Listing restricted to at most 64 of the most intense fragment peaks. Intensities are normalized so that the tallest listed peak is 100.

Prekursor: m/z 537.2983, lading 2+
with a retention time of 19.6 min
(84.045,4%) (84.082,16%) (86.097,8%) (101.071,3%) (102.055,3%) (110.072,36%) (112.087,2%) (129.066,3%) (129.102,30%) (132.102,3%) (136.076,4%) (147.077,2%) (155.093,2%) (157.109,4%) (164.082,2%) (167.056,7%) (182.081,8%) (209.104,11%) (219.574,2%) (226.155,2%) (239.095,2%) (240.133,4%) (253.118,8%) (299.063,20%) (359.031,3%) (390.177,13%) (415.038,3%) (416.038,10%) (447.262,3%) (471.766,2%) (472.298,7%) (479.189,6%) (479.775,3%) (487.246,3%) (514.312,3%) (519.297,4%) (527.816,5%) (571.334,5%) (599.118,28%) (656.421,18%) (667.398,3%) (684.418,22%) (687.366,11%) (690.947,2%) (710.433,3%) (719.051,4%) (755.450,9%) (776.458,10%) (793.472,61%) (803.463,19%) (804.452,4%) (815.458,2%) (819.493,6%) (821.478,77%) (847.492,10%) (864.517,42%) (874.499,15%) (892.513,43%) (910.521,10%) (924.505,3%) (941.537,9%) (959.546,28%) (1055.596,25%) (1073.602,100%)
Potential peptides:
- RQKTGLHAY - 99%
Modifications: none; Molecular formula: C47H76N16O13; Error: +4.0 ppm; Matched intensity: 43%; Cleavages seen: 5 of 8; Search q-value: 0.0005; Organism: Homo sapiens
Marked peaks:
(84.045,4%)[imm(Q-NH3)] (84.082,16%)[imm(K-NH3)] (86.097,8%)[imm(L/I)] (101.071,3%)[imm(Q)] (102.055,3%)[unassigned] (110.072,36%)[imm(H)] (112.087,2%)[imm(R-NH3)] (129.066,3%)[unassigned] (129.102,30%)[unassigned] (132.102,3%)[unassigned] (136.076,4%)[imm(Y)] (147.077,2%)[unassigned] (155.093,2%)[unassigned] (157.109,4%)[unassigned] (164.082,2%)[unassigned] (167.056,7%)[unassigned] (182.081,8%)[y1] (209.104,11%)[unassigned] (219.574,2%)[unassigned] (226.155,2%)[unassigned] (239.095,2%)[unassigned] (240.133,4%)[unassigned] (253.118,8%)[y2] (299.063,20%)[unassigned] (359.031,3%)[unassigned] (390.177,13%)[y3] (415.038,3%)[unassigned] (416.038,10%)[unassigned] (447.262,3%)[unassigned] (471.766,2%)[unassigned] (472.298,7%)[unassigned] (479.189,6%)[unassigned] (479.775,3%)[unassigned] (487.246,3%)[unassigned] (514.312,3%)[b4] (519.297,4%)[unassigned] (527.816,5%)[unassigned] (571.334,5%)[b5] (599.118,28%)[unassigned] (656.421,18%)[a6] (667.398,3%)[unassigned] (684.418,22%)[b6] (687.366,11%)[unassigned] (690.947,2%)[unassigned] (710.433,3%)[unassigned] (719.051,4%)[unassigned] (755.450,9%)[unassigned] (776.458,10%)[unassigned] (793.472,61%)[unassigned] (803.463,19%)[b7-H2O] (804.452,4%)[b7-NH3] (815.458,2%)[unassigned] (819.493,6%)[unassigned] (821.478,77%)[b7] (847.492,10%)[unassigned] (864.517,42%)[a8] (874.499,15%)[b8-H2O] (892.513,43%)[b8] (910.521,10%)[unassigned] (924.505,3%)[unassigned] (941.537,9%)[unassigned] (959.546,28%)[unassigned] (1055.596,25%)[unassigned] (1073.602,100%)[unassigned]

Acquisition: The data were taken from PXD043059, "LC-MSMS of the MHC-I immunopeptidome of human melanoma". The biological source of the sample is Homo sapiens. Sample details: extract: MHC class I immunoprecipitated peptides. No enzymatic digestion preceded the measurement of these peptides. Instrument | orbitrap.